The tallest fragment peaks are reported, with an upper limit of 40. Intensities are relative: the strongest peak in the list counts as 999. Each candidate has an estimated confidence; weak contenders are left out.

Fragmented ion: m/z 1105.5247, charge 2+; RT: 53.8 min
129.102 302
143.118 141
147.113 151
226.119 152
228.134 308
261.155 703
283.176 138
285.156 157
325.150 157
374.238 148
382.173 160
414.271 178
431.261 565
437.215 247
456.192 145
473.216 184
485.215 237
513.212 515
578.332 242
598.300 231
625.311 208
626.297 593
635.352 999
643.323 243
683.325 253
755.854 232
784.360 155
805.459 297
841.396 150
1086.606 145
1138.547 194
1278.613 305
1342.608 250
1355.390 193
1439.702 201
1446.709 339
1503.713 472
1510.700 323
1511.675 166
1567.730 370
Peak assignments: 147.11 is y1; 261.16 is y2; 374.24 is y3; 431.26 is y4; 578.33 is y5; 635.35 is y6; 805.46 is y8; 1138.55 is y11; 1342.61 is y13; 1510.70 is y15; 755.85 is y15(2+); 1567.73 is y16; 784.36 is y16(2+); 228.13 is b3; 643.32 is b7; 129.10 is y1-H2O; 1278.61 is y13-CH4SO; 1446.71 is y15-CH4SO; 513.21 is b6-NH3; 625.31 is b7-H2O; 626.30 is b7-NH3; 683.33 is b8-NH3; 143.12 is a2; 226.12 is int(GPA); 285.16 is int(GNL)
Candidate: GIGMGNLGPAGM[+15.9949]GM[+15.9949]EGIGFGINK 98%
Theoretical neutral mass: 2209.0330 Da
Protein: Heterogeneous nuclear ribonucleoprotein M (Hnrnpm, Q9D0E1)
Location: 322-344
Protein's organism: Mus musculus

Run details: Source organism: Mus musculus. Proteins were digested with trypsin. The instrument was Q Exactive HF.